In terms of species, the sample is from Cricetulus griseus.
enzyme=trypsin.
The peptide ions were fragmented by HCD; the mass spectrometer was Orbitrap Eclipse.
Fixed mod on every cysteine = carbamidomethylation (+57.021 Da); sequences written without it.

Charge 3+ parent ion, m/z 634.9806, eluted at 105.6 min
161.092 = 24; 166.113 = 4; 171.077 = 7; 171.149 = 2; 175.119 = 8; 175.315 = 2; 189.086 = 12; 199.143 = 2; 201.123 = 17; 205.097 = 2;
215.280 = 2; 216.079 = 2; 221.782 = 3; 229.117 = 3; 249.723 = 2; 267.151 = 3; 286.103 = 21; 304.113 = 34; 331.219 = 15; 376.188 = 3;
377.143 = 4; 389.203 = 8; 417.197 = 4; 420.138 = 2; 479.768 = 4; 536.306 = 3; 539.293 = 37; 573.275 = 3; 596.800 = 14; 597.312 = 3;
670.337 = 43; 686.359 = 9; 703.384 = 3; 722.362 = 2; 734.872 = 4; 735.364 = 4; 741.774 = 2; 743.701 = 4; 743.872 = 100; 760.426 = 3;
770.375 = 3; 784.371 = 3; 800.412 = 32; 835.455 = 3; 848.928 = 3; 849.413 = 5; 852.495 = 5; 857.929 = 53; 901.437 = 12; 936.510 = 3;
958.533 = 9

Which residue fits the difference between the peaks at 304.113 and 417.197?
The difference is 113.084, which corresponds to leucine or isoleucine (L/I), residue mass 113.084.

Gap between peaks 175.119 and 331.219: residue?
A residue mass of 156.101, that of arginine (R), matches the observed gap of 156.100.

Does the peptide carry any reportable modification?
No, none to report.

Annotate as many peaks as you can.
175.119 = y(1) +R; 331.219 = y(2) +R; 166.113 = y(2)++; 703.384 = y(6); 539.293 = y(9)++ +NFI; 596.800 = y(10)++ +D; 670.337 = y(11)++ +F; 743.872 = y(12)++ +F; 800.412 = y(13)++ +I; 857.929 = y(14)++ +D; 901.437 = y(15)++ +S; 189.086 = b(2) +TS; 304.113 = b(3) +D; 417.197 = b(4) +I; 573.275 = y(5)-NH3; 686.359 = y(6)-NH3; 734.872 = y(12)-H2O++; 735.364 = y(12)-NH3++; 848.928 = y(14)-H2O++; 849.413 = y(14)-NH3++; 171.077 = b(2)-H2O; 286.103 = b(3)-H2O; 161.092 = a(2); 389.203 = a(4); 201.123 = internal IS; 229.117 = internal DI; 376.188 = internal DIF; 377.143 = internal FDN

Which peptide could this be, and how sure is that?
{"TSDIFFDNFIISGDRR": 0.99}

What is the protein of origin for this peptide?
Calnexin (H671_7g18220, A0A061I3K8), residues 431 to 446 (other genes whose proteins hold it: 1).

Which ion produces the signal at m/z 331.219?
The peak at m/z 331.219 comes from y(2), that is, the last 2 residues (RR), charge 1+.

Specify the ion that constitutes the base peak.
The m/z 743.872 peak is y(12)++, meaning the last 12 residues (FFDNFIISGDRR), charge 2+.

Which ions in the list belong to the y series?
y1, y2, y6, y9, y10, y11, y12, y13, y14 and y15.